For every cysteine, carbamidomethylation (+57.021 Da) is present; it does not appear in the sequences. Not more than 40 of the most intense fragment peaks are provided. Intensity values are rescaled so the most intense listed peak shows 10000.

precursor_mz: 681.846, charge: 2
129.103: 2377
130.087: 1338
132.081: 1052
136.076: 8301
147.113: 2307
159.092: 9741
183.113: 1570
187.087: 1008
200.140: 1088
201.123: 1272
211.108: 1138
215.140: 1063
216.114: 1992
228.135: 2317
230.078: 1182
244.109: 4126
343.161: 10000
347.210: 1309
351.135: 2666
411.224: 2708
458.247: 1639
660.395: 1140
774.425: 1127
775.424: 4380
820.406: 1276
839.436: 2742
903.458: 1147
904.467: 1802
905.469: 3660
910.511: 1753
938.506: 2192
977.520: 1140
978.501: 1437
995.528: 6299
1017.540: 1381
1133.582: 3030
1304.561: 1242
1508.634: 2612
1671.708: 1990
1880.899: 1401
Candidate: QTGRPEAVVGWY
Chance of being right: 80%
Lower-ranked matches: anything else (20%)
Neutral mass: 1361.677 Da
Fragment ions: 136.076 immonium Y, 159.092 immonium W, 411.224 b8-H2O++, 839.436 b8, 910.511 a9, 938.506 b9, 977.520 b10-H2O, 978.501 b10-NH3, 995.528 b10, 1133.582 y10

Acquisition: The sample was taken from Sordaria macrospora. Mycelium ground in liquid nitrogen, lysed, SDS-denatured; biotinylated proteins enriched on Strep-Tactin Sepharose, short SDS-PAGE, in-gel trypsin digest, C18 StageTips; nanoLC C18 50 cm, Q Exactive HF, HCD, label-free quantification (MaxQuant). Experimental condition: material: mycelium; medium: Sordaria Westergaard's medium with 50 nM biotin and 40 mg/L arginine; time: 4 days growth; treatment: biotin boost 10 µM, 30 min; extract: biotin affinity purification (Strep-Tactin). Proteolysis: trypsin. MS instrument: Q Exactive HF. The software merged each recognised isotope cluster into one peak at charge 1.